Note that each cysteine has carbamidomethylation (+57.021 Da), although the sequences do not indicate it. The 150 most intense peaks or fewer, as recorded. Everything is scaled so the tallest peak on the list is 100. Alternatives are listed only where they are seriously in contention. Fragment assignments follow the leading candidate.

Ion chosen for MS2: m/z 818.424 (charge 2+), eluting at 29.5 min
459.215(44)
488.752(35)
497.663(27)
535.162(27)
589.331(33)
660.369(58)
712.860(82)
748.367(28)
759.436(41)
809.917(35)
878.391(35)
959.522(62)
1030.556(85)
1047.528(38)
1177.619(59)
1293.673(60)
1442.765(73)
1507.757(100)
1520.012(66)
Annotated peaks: 589.33: y6; 660.37: y7 +A; 759.44: y8 +V; 959.52: y10 +AE; 1030.56: y11 +A; 1177.62: y12 +F; 1507.76: y15 +SQD; 459.22: b4; 748.37: b7 +FAA; 1047.53: b10 +EVA; 809.92: p-NH3²⁺
Candidate peptides:
1. KSQDFAAEVAAQTAAK: 99%
Elemental formula: C70H114N20O25; Intensity explained: 59%; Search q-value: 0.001

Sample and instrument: The sample was sourced from Arabidopsis thaliana. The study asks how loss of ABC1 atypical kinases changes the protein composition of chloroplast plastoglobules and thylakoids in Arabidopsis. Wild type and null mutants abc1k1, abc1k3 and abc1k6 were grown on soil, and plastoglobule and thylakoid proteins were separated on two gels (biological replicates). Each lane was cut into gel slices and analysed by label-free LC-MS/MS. The sample: strain: Col-0; time: 2.5 weeks growth; medium: soil, 16 hour photoperiod. The peptides result from digestion with trypsin. Data acquired on Q Exactive.